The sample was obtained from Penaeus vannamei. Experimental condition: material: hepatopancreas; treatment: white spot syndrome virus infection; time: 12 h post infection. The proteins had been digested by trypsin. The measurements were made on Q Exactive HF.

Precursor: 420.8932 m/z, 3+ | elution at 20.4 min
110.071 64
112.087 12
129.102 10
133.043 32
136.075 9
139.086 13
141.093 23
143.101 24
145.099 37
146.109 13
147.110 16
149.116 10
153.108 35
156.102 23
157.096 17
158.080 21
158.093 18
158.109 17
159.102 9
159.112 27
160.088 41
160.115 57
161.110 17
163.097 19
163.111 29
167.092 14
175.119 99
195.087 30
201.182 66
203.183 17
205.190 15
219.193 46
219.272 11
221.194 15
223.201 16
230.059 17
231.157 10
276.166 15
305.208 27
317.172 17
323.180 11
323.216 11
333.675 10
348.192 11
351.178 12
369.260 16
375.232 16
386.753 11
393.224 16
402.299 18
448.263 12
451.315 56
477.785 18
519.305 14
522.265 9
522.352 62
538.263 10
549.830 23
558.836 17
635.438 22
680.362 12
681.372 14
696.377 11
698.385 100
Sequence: C(+57.02)DGVGHIAK(+304.21) (likely)
Neutral mass: 1259.658 Da
Fragment ions: 110.071 is imm(H), 133.043 is a1, 386.753 is y4++, 451.315 is y1, 522.352 is y2, 635.438 is y3